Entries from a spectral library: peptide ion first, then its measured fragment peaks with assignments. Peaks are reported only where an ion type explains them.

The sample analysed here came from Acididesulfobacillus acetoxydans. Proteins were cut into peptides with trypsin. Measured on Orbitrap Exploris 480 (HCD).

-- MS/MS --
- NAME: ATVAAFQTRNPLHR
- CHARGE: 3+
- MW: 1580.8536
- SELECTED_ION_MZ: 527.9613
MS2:
pk 101.07 2 = imm. Q
pk 110.07 4 = imm. H
pk 112.09 1 = imm. R-NH3
pk 120.08 2 = imm. F
pk 143.12 5 = int. VA-CO
pk 145.10 11 = a2
pk 155.08 5 = b2-H2O
pk 171.11 4 = int. VA
pk 173.09 12 = b2
pk 173.13 21 = int. TV-CO
pk 175.12 14 = y1
pk 201.12 6 = int. TV
pk 219.11 1 = int. AF
pk 242.15 1 = int. VAA
pk 254.15 12 = b3-H2O
pk 261.66 2 = y4 2+
pk 312.18 2 = y2
pk 343.20 2 = b4
pk 396.23 2 = b5-H2O
pk 447.26 2 = y7 2+
pk 502.77 1 = y8-NH3 2+
pk 511.29 4 = y8 2+
pk 584.82 15 = y9 2+
pk 611.83 4 = y10-NH3 2+
pk 620.34 39 = y10 2+
pk 636.35 2 = y5
pk 646.86 2 = y11-H2O 2+
pk 647.35 6 = y11-NH3 2+
pk 655.86 100 = y11 2+
pk 696.38 2 = y12-H2O 2+
pk 696.88 3 = y12-NH3 2+
pk 705.40 54 = y12 2+
pk 755.92 5 = y13 2+
pk 792.45 3 = y6
Match confidence: 0.99

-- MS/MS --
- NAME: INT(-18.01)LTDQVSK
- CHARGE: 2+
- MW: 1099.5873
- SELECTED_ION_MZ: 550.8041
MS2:
pk 101.07 9 = imm. Q
pk 129.10 56 = y1-H2O
pk 130.09 9 = y1-NH3
pk 147.11 21 = y1
pk 211.11 9 = b2-NH3
pk 228.14 9 = b2
pk 234.15 34 = y2
pk 283.18 11 = a3
pk 311.17 17 = b3
pk 333.21 11 = y3
pk 345.14 13 = int. TDQ
pk 437.24 37 = y8 2+
pk 444.25 7 = y4-NH3
pk 461.28 14 = y4
pk 485.75 9 = y9-NH3 2+
pk 494.26 49 = y9 2+
pk 508.28 8 = b5-NH3
pk 576.30 25 = y5
pk 640.34 6 = b6
pk 659.33 6 = y6-H2O
pk 677.35 100 = y6
pk 772.43 7 = y7-H2O
pk 790.44 17 = y7
pk 873.47 15 = y8
pk 970.49 10 = y9-NH3
pk 987.52 39 = y9
Match confidence: 0.90